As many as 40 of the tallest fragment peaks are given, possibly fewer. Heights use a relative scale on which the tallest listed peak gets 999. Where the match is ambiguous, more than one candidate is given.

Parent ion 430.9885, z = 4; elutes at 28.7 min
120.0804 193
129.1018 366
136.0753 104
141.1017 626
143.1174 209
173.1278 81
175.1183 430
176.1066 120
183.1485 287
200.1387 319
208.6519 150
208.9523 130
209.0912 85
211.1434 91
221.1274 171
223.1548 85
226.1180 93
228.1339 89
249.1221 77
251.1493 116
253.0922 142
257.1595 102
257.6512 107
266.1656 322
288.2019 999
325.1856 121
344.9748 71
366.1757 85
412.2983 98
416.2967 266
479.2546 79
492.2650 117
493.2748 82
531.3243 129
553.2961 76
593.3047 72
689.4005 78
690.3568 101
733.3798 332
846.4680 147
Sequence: [Carbamidomethyl]-KPLNIDHLSDDKLR (50%); alternatively other (50%)
Marked peaks: 175.12: y1 +R, 288.20: y2 +L, 416.30: y3 +K, 208.65: y3^2+, 531.32: y4 +D, 266.17: y4^2+, 733.38: y6 +SD, 846.47: y7 +L, 492.27: y8^2+ +H, 200.14: y3-NH3^2+, 257.16: y4-H2O^2+, 257.65: y4-NH3^2+, 493.27: b4-NH3, 183.15: PL-CO internal, 211.14: PL internal, 223.15: HL-CO internal, 228.13: LN internal, 251.15: HL internal, 253.09: DH internal, 325.19: PLN internal, 366.18: IDH internal, 553.30: PLNID internal, 690.36: PLNIDH internal

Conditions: Experimental condition: genotype: wild type. Proteins were digested with trypsin. Tandem mass spectra were obtained by HCD.